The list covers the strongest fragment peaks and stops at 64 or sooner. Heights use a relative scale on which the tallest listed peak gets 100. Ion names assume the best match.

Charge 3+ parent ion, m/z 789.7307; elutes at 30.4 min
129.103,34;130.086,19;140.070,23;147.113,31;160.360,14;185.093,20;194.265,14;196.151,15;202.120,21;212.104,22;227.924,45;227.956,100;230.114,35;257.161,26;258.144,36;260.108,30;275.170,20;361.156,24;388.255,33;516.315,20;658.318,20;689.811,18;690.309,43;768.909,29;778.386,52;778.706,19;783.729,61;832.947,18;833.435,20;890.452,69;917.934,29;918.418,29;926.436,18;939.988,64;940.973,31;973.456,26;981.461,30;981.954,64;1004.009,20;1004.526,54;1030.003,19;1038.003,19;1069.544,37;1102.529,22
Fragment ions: [(147.113, "y1+ +K"), (275.170, "y2+ +Q"), (388.255, "y3+ +L"), (516.315, "y4+ +Q"), (832.947, "y14++"), (890.452, "y15++ +D"), (939.988, "y16++ +V"), (1004.009, "y17++ +Q"), (1069.544, "y18++ +M"), (230.114, "b2+ +QT"), (361.156, "b3+ +M"), (926.436, "b16++"), (129.103, "y1-H2O+"), (130.086, "y1-NH3+"), (257.161, "y2-H2O+"), (258.144, "y2-NH3+"), (212.104, "b2-H2O+"), (917.934, "b16-NH3++"), (981.461, "b17-H2O++"), (981.954, "b17-NH3++"), (1038.003, "b18-H2O++"), (1102.529, "b19-NH3++"), (202.120, "a2+"), (783.729, "prec-H2O+++"), (260.108, "int(MQ)")]
Ranking:
- QTMQVDEHARPQTSLEQLQK 90%
PTMs: none; Chemical formula: C98H163N31O35S; Precursor mass error: +2.3 ppm; Precursor neutral mass: 2366.170 Da; Residues the ladder does not order: Q1-T2, E7-E16

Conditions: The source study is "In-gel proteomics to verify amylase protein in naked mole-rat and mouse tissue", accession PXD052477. Species listed for the study: Mus musculus and Heterocephalus glaber. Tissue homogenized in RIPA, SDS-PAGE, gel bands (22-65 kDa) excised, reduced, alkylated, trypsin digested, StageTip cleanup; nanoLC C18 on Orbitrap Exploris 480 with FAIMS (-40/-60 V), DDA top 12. Recorded for this sample: extract: in-gel tryptic digest. The sample was digested using trypsin. Mass spectrometer Orbitrap Exploris 480, fragmentation HCD.